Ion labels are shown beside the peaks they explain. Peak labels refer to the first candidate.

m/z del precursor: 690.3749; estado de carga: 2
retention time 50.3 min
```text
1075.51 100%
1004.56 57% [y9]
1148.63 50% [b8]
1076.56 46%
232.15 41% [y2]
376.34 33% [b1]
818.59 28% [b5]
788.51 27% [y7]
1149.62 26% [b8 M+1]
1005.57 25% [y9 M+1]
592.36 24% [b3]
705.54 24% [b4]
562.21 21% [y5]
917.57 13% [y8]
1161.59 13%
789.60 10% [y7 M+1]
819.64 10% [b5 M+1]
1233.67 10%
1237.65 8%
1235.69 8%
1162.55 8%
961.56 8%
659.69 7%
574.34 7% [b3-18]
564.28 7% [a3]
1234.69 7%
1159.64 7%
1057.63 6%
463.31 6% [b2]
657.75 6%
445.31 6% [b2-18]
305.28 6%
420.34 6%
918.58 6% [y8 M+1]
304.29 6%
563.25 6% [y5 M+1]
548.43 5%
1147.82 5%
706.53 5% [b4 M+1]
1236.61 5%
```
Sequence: [iTRAQ8plex]-ASELLSQDGR
Match confidence: 99%
Mods: an iTRAQ 8-plex tag on the N-terminus | Calculated mass: 1378.7359 Da | Matched intensity: 62% | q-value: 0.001 | Observed mass: 1378.735 Da | Order not fixed by the main ion series: S6-D8, G9-R10

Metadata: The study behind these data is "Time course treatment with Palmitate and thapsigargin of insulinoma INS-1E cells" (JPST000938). The sample was sourced from Rattus rattus. Recorded for this sample: material: INS-1E insulinoma cells; strain: INS-1E. Proteins were cut into peptides with trypsin. Tandem mass spectra were obtained on LTQ Orbitrap Velos by means of CID fragmentation. Expect fragment mass errors of up to 0.5 m/z.